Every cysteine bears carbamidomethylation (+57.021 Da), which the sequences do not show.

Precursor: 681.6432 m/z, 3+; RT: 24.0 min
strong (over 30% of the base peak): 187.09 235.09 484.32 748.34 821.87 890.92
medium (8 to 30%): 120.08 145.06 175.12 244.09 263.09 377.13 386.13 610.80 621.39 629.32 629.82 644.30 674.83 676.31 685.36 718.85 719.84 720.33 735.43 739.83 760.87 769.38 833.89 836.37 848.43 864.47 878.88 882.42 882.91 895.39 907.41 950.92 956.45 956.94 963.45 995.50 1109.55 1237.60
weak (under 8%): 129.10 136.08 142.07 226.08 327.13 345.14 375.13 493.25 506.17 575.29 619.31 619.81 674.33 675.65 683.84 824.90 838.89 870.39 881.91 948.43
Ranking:
* MMNETAQQNMENHPVIR, 0.99
Mass error: -2.7 ppm
Cleavages seen: 13 of 16
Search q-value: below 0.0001
Observed mass: 2041.908 Da
Termini: one end was not made by the enzyme
Annotated peaks: 175.12 y1 | 484.32 y4 | 621.39 y5 | 735.43 y6 | 864.47 y7 | 995.50 y8 | 1109.55 y9 | 1237.60 y10 | 619.31 y10++ | 718.85 y12++ | 769.38 y13++ | 833.89 y14++ | 890.92 y15++ | 956.45 y16++ | 263.09 b2 | 377.13 b3 | 506.17 b4 | 610.80 y10-NH3++ | 674.33 y11-H2O++ | 674.83 y11-NH3++ | 760.87 y13-NH3++ | 824.90 y14-H2O++ | 881.91 y15-H2O++ | 882.42 y15-NH3++ | 235.09 a2 | 675.65 parent-H2O+++ | 226.08 internal-NE-H2O | 244.09 internal-NE | 327.13 internal-NET-H2O | 345.14 internal-NET | 375.13 internal-MNE | 619.81 y10++ 13C

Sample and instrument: Organism of origin: Homo sapiens. Recorded for this sample: material: colon biopsy tissue; clinical group: severe ulcerative colitis; treatment: none (no infliximab history). Cleaved with trypsin. How were the spectra acquired? On Orbitrap Exploris 480, using HCD.